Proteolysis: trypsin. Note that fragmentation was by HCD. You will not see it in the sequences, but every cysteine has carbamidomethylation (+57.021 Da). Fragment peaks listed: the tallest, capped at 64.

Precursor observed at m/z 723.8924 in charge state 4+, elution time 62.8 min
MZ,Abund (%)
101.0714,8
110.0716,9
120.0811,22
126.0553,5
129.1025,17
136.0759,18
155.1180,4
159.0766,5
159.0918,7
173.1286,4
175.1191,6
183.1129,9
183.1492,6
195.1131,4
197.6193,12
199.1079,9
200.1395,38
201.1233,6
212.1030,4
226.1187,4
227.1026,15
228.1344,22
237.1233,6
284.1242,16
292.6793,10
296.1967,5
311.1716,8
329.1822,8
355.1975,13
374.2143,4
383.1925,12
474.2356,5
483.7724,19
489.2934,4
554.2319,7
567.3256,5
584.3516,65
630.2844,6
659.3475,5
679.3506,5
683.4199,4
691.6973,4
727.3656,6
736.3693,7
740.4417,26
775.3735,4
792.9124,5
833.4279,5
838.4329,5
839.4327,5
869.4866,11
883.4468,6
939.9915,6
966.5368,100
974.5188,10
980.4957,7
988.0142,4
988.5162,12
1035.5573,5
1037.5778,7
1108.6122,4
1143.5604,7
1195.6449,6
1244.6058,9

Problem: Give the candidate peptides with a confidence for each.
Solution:
1. NLTYFGVVHGPSAQLLSAAPEGVPLAQR - almost certain

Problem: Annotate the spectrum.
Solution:
966.5368,y9
584.3516,y5
200.1395,a2
740.4417,y7
228.1344,b2
120.0811,immonium F
483.7724,y9^2
136.0759,immonium Y
284.1242,int PEG
227.1026,int PE
383.1925,int PEGV
869.4866,y8
292.6793,y5^2
110.0716,immonium H
199.1079,int PE-CO
183.1129,int LS-H2O
329.1822,b3
101.0714,immonium Q
311.1716,b3-H2O
736.3693,b14^2
1037.5778,y10
175.1191,y1
201.1233,int LS
727.3656,b14-H2O^2
1195.6449,y12
159.0766,int SA
474.2356,b4-H2O
792.9124,b15^2
567.3256,y5-NH3
374.2143,y3
1108.6122,y11
683.4199,y6
173.1286,int LS-CO

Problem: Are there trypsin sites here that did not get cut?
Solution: Zero.

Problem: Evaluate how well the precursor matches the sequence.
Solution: Expected m/z 723.8896; deviation +3.8 ppm.

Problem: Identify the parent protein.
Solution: WD repeat-containing protein 54 (WDR54, Q9H977), residues 30 to 57.